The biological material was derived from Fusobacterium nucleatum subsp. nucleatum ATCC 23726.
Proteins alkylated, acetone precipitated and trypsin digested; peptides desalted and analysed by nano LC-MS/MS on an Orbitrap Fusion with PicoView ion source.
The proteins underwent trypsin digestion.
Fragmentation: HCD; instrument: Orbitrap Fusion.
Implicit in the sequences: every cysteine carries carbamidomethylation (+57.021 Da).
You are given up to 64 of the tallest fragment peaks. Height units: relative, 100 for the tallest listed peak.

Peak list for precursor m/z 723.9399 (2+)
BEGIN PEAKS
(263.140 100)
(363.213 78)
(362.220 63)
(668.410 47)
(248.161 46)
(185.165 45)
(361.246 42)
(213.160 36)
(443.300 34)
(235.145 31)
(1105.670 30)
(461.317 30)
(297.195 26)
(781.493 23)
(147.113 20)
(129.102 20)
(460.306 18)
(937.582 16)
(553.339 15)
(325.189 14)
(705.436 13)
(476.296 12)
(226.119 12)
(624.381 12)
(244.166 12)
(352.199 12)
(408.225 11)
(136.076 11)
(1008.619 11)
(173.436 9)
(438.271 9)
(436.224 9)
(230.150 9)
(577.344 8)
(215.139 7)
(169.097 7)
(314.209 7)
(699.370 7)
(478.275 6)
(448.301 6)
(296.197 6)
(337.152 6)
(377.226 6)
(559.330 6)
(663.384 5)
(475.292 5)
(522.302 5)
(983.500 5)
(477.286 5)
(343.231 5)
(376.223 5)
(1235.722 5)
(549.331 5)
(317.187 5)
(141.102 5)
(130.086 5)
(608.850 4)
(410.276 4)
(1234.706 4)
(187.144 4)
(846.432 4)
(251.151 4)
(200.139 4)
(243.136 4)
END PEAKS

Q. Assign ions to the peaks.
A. y(1) 147.113, y(4) 443.300, y(6) 668.410, y(7) 781.493, y(9) 937.582, y(10) 1008.619, y(11) 1105.670, y(11)^2+ 553.339, y(12) 1234.706, b(2) 213.160, y(1)-H2O 129.102, y(1)-NH3 130.086, y(12)-H2O^2+ 608.850, a(2) 185.165, a(3) 314.209, internal PAG 226.119, internal PAK 297.195, internal PAGV 325.189, internal VLPQ 438.271, internal PQPAK 522.302

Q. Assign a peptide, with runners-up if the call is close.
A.
  VIEPAGVLPQPAKK (0.99)

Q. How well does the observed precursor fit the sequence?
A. m/z (calc) = 723.9376; error = +3.2 ppm.

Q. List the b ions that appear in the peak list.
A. b2.

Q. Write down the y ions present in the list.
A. y1, y4, y6, y7, y9, y10, y11 and y12.

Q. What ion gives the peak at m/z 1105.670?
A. The peak at m/z 1105.670 is y(11): the last 11 residues (PAGVLPQPAKK), charge 1+.